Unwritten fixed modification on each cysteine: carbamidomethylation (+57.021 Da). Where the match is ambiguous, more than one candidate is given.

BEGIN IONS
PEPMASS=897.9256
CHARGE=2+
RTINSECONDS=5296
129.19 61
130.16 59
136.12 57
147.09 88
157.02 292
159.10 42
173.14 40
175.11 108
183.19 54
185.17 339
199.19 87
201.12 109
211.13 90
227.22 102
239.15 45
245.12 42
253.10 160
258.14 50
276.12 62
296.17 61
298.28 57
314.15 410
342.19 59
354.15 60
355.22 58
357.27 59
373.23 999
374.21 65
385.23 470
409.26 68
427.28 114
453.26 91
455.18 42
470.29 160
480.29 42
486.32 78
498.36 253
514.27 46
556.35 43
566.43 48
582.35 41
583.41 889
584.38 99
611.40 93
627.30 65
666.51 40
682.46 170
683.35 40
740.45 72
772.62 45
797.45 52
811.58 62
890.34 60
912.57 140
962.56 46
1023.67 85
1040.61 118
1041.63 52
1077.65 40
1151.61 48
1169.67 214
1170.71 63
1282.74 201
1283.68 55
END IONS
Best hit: DHTHDLDAMLAAITDR
P(correct): 90%
Modified residues: none
Matched intensity: 23%
Bond coverage: 4 of 15
Protein match: Aromatic amino acid aminotransferase (pat, A0R5X8)
Position in protein: 129-144
Measured neutral mass: 1793.837 Da
Stretches of unproven order: D1-H2, H4-A8, M9-D15
Annotated peaks:
m/z 175.11: y1+
m/z 890.34: y8+
m/z 253.10: b2+
m/z 354.15: b3+
m/z 453.26: b8++
m/z 157.02: y1-H2O+
m/z 373.23: y3-H2O+
m/z 486.32: y4-H2O+

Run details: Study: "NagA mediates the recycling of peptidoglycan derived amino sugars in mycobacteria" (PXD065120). The sample material stems from Mycolicibacterium smegmatis. Conditions of this sample: material: whole cells; medium: Middlebrook 7H9; time: mid-exponential phase (OD600 0.8); genotype: wild type. The proteins underwent trypsin digestion. For these measurements the instrument was Orbitrap Fusion. MS2 resolution: low (0.5 m/z tolerance).